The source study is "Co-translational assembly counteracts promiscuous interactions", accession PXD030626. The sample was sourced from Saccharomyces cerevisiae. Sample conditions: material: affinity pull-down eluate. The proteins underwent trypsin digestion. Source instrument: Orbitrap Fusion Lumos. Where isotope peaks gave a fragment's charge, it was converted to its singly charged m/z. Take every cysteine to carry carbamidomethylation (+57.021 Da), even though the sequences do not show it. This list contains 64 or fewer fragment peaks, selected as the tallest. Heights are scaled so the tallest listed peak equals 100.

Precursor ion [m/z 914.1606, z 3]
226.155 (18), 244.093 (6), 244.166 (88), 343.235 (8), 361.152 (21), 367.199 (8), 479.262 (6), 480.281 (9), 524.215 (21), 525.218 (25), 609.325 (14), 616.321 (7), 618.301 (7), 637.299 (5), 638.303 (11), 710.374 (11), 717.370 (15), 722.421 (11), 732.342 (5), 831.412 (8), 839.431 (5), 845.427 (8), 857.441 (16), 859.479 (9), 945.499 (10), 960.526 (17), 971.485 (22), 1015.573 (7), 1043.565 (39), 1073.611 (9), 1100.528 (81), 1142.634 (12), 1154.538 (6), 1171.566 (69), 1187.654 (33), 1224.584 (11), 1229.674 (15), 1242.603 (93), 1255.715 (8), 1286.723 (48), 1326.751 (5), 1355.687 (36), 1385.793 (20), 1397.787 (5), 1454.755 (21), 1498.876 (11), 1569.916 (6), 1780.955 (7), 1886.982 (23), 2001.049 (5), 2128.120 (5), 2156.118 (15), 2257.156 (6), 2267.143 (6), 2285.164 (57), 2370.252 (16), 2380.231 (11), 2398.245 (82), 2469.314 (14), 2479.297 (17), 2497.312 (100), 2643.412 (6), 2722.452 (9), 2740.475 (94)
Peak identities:
m/z 2497.31: b23
m/z 2740.48: precursor
m/z 1242.60: b12
m/z 244.17: y2
m/z 2398.25: b22
m/z 1100.53: b10
m/z 1171.57: b11
m/z 2285.16: b21
m/z 1286.72: y11
m/z 1355.69: b13
m/z 1187.65: y10
m/z 971.49: b9
m/z 1454.76: b14
m/z 1385.79: y12
m/z 226.16: y2-18
m/z 960.53: y8
m/z 2479.30: b23-18
m/z 857.44: b8
m/z 2370.25: a22
m/z 2156.12: b20
m/z 609.33: b6
m/z 2469.31: a23
m/z 2380.23: b22-18
m/z 722.42: y6
m/z 710.37: b7
m/z 1224.58: b12-18
m/z 1498.88: y13
m/z 859.48: y7
m/z 1073.61: y9
m/z 480.28: b5
m/z 367.20: b4
m/z 343.24: y3
m/z 1780.96: b17
m/z 479.26: internal HELV
m/z 1569.92: y14
m/z 2257.16: a21
m/z 2267.14: b21-18
m/z 1154.54: b11-17
m/z 244.09: internal NE
m/z 2643.41: y24
m/z 839.43: b8-18
m/z 2128.12: a20
m/z 2001.05: b19-18
Best match: PPATIETFNEAALVVNITHHELVPK
Confidence in the match: 99%
Modifications: none
Theoretical neutral mass: 2739.4596 Da
Matched intensity: 81%
Bond coverage: 21 of 24
Species: Saccharomyces cerevisiae
Measured neutral mass: 2739.460 Da